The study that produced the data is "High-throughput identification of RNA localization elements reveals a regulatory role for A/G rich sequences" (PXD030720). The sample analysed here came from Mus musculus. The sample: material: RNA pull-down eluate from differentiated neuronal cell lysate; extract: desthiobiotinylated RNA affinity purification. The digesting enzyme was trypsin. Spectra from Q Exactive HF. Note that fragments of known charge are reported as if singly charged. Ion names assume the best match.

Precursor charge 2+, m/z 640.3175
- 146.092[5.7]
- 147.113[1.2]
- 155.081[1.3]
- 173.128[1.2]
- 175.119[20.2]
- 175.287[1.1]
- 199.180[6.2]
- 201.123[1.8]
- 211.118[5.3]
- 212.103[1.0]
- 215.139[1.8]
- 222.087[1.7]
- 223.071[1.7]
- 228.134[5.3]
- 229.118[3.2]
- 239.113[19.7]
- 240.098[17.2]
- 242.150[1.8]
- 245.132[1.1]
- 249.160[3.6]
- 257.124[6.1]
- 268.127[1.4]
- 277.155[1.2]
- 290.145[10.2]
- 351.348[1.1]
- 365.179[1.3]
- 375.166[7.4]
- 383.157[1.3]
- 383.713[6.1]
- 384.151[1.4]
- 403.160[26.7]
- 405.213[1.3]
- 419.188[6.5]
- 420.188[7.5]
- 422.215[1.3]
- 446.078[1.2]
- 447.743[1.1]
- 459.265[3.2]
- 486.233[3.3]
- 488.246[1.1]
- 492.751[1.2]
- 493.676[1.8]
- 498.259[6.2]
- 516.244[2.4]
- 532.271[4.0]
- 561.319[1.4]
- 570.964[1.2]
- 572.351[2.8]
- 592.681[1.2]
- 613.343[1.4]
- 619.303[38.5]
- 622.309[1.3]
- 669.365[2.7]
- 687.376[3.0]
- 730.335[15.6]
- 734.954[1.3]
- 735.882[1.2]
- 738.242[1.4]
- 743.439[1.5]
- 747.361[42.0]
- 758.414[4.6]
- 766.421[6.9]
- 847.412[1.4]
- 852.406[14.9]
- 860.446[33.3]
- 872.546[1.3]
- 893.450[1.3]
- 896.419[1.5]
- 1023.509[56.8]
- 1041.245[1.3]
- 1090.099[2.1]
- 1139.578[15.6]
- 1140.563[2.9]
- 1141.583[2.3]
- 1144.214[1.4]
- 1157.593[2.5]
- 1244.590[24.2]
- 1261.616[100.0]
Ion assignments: internal SI-CO 173.128, y1 175.119, internal SI 201.123, b2-H2O 239.113, b2-NH3 240.098, internal LQ 242.150, internal YL-CO 249.160, b2 257.124, internal YL 277.155, y2 290.145, y6-H2O++ 365.179, b3-NH3 403.160, internal QYL 405.213, y3 419.188, b3 420.188, y7-NH3++ 422.215, b4-NH3 516.244, y4 532.271, y5 619.303, y6-NH3 730.335, y6 747.361, y7 860.446, y8 1023.509
Top hit: QQYLQSIEDR, secure, 99%
Mods: none
Calculated monoisotopic mass: 1278.6204 Da
Mass error: +0.0 ppm
Matched intensity: 53%
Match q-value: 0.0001
Taxon: Mus musculus
Measured neutral mass: 1278.620 Da